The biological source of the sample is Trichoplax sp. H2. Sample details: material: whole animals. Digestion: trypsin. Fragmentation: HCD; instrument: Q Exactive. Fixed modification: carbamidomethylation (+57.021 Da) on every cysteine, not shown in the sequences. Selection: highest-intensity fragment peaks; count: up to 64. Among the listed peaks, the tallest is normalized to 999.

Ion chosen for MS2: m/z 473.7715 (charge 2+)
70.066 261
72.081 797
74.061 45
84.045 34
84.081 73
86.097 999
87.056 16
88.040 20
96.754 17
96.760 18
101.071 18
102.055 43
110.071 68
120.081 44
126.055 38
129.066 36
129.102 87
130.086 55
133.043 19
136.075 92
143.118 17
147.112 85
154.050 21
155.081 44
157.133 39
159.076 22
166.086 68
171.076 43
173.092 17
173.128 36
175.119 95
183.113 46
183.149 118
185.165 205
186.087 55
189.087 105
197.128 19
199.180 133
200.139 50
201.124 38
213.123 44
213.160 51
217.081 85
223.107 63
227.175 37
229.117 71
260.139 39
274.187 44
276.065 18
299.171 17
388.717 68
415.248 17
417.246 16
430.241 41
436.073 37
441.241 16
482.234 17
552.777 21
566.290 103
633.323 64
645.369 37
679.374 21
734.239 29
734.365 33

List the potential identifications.
IGPIYEVR (good)

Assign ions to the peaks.
175.12 -> y1, 274.19 -> y2, 566.29 -> y4, 679.37 -> y5, 388.72 -> y6(2+), 143.12 -> a2, 155.08 -> int. GP, 201.12 -> int. EV-CO, 229.12 -> int. EV, 70.07 -> immonium P, 72.08 -> immonium V, 84.05 -> immonium E-H2O, 86.10 -> immonium L/I, 102.06 -> immonium E, 136.08 -> immonium Y

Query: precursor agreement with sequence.
Error +0.1 ppm vs. calculated m/z 473.7715.

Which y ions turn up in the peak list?
y1, y2, y4, y5 and y6.

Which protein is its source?
RRM domain-containing protein (TRIADDRAFT_689, B3RKQ3, Trichoplax adhaerens), residues 70 to 77.

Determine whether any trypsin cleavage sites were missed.
No site was missed.